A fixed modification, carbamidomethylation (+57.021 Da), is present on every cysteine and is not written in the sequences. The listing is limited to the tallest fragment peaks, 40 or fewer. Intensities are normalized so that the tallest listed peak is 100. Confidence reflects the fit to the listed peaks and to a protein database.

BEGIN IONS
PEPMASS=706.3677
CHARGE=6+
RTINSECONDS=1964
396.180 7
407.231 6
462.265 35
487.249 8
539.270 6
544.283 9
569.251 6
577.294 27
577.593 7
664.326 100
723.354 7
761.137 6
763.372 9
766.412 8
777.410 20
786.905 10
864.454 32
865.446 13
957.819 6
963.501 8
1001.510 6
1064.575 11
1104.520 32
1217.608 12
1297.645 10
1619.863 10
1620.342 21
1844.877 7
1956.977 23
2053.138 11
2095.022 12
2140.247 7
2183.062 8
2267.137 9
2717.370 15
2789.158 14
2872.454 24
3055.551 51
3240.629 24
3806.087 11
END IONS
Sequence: GRYEFHSLNIHSCELLHSALRPVPGQGLSLSISDSSIR [0.90]
PTMs: only the fixed ones
Error: +1.8 ppm
Bond coverage: 10 of 37
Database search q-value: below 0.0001
Order taken from the database: G1-N9, H11-E14, L15-S18, A19-V23, P24-G25, Q26-S31, S35-R38
Peak assignments:
462.265 y4
577.294 y5
664.326 y6
777.410 y7
2053.138 y20
1104.520 b9
1217.608 b10
577.593 b14^3+
2717.370 b23
957.819 b25^3+

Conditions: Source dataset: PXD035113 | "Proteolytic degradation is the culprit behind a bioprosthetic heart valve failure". Species of origin: Homo sapiens. Cleaved with trypsin. MS/MS acquired on maXis.